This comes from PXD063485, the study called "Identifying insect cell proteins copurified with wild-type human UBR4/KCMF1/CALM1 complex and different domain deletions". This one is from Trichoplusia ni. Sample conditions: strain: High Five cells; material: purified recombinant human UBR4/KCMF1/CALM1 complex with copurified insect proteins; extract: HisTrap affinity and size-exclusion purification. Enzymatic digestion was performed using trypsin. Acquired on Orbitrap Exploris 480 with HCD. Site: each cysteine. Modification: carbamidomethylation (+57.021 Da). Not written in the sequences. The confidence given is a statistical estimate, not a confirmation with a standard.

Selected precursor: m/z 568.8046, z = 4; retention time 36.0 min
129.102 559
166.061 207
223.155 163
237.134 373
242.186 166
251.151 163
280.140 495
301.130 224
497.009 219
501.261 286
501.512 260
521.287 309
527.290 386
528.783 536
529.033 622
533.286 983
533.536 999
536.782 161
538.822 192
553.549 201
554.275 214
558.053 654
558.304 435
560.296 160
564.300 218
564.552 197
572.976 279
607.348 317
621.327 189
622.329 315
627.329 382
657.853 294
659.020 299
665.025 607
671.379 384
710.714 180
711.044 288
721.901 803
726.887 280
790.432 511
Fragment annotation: 538.822 (y9++); 607.348 (y10++ +H); 671.379 (y11++ +Q); 721.901 (y12++ +T); 790.432 (y13++ +H); 527.290 (y13+++); 572.976 (y14+++ +H); 627.329 (y15+++ +Y); 665.025 (y16+++ +I); 710.714 (y17+++ +H); 533.286 (y17++++); 280.140 (b2+ +(carb)-VH); 129.102 (y1-H2O+); 564.300 (precursor-H2O++++); 564.552 (precursor-NH3++++); 533.536 (y17++++ isotope); 711.044 (y17+++ isotope)
Ranked matches: {"(carb)-VHIYHHTQHNTFRVVGRK": "about even"}
Precursor neutral mass: 2271.189 Da